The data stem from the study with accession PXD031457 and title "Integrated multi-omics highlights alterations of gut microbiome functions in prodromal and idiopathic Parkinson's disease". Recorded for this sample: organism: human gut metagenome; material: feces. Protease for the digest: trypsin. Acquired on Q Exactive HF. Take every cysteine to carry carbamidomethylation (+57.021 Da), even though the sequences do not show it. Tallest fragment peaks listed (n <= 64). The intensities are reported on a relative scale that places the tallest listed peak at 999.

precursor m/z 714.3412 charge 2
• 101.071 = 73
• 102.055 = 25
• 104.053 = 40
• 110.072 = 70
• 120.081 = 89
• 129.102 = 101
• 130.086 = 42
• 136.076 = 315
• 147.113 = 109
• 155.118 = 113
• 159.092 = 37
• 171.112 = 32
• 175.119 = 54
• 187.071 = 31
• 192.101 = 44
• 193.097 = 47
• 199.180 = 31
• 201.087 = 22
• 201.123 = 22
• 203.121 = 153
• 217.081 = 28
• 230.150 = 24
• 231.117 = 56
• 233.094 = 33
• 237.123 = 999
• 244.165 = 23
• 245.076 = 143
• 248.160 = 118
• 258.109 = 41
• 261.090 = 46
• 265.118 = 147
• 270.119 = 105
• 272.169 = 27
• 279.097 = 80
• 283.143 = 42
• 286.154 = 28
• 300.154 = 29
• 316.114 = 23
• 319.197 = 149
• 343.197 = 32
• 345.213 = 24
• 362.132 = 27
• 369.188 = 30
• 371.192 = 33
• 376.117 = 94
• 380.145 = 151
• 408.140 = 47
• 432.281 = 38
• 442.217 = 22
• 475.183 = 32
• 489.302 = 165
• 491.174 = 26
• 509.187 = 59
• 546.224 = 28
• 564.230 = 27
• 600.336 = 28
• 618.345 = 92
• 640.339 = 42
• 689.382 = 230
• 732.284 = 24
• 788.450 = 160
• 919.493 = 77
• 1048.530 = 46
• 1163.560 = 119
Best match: TYDEMVAEGLATK - firm, 99%
Modifications: none | Mass error: +2.0 ppm | Matched intensity: 80% | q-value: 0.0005
What each peak is: 102.055 [immonium E] | 104.053 [immonium M] | 129.102 [y1-H2O] | 130.086 [y1-NH3] | 136.076 [immonium Y] | 147.113 [y1] | 171.112 [int VA] | 187.071 [int EG] | 201.087 [int AE] | 203.121 [int MV-CO] | 217.081 [int DE-CO] | 230.150 [y2-H2O] | 231.117 [int MV] | 233.094 [int EM-CO] | 237.123 [a2] | 245.076 [int DE] | 248.160 [y2] | 258.109 [int AEG] | 261.090 [int EM] | 265.118 [b2] | 279.097 [int YD] | 300.154 [int VAE] | 319.197 [y3] | 343.197 [int GLAT] | 362.132 [b3-H2O] | 371.192 [int AEGL] | 376.117 [int DEM] | 380.145 [b3] | 408.140 [int YDE] | 432.281 [y4] | 475.183 [int DEMV] | 489.302 [y5] | 491.174 [b4-H2O] | 509.187 [b4] | 600.336 [y6-H2O] | 618.345 [y6] | 689.382 [y7] | 788.450 [y8] | 919.493 [y9] | 1048.530 [y10] | 1163.560 [y11]